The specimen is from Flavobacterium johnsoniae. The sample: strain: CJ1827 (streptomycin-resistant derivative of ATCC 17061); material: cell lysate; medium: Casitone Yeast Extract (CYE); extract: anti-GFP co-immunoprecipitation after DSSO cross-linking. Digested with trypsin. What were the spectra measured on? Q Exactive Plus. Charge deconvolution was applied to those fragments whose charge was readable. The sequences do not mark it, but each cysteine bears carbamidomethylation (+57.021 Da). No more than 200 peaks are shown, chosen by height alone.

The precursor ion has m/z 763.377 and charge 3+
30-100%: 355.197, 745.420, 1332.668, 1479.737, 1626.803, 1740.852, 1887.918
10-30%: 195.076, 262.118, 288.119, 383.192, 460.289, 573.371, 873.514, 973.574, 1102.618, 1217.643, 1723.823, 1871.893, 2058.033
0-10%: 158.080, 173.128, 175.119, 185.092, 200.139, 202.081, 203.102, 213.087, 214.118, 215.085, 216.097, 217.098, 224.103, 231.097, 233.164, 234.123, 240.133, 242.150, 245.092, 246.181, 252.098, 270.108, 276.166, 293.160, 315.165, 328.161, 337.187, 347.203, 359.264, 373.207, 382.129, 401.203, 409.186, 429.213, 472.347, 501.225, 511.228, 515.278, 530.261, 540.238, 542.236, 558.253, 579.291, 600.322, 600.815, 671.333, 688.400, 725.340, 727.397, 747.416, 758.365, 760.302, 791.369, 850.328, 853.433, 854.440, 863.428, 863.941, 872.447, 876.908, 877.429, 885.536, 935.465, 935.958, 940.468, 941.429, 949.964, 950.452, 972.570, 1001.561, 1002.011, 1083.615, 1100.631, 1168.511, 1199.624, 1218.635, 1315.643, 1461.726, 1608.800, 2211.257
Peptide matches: {"ETGIFNFFDDTQKGDIIATR": "confident"}
Elemental formula: C102H154N26O34
Theoretical neutral mass: 2287.1121 Da
Bond coverage: 18 of 19
Observed mass: 2287.109 Da
Order not shown by the fragments: E1-T2
Peak labels: [(175.119, "y1"), (276.166, "y2"), (347.203, "y3"), (460.289, "y4"), (573.371, "y5"), (688.400, "y6"), (745.420, "y7"), (873.514, "y8"), (1001.561, "y9"), (1102.618, "y10"), (1217.643, "y11"), (1332.668, "y12"), (1479.737, "y13"), (1626.803, "y14"), (1740.852, "y15"), (1887.918, "y16"), (2058.033, "y18"), (231.097, "b2"), (288.119, "b3"), (401.203, "b4"), (1199.624, "y11-18"), (600.322, "y11-18^2+"), (600.815, "y11-17^2+"), (1315.643, "y12-17"), (1461.726, "y13-18"), (1608.800, "y14-18"), (1723.823, "y15-17"), (935.465, "y16-18^2+"), (935.958, "y16-17^2+"), (213.087, "b2-18"), (270.108, "b3-18"), (383.192, "b4-18"), (530.261, "b5-18"), (791.369, "b7-18"), (203.102, "a2"), (373.207, "a4"), (234.123, "int(FN-28)"), (262.118, "int(FN)"), (409.186, "int(FNF)")]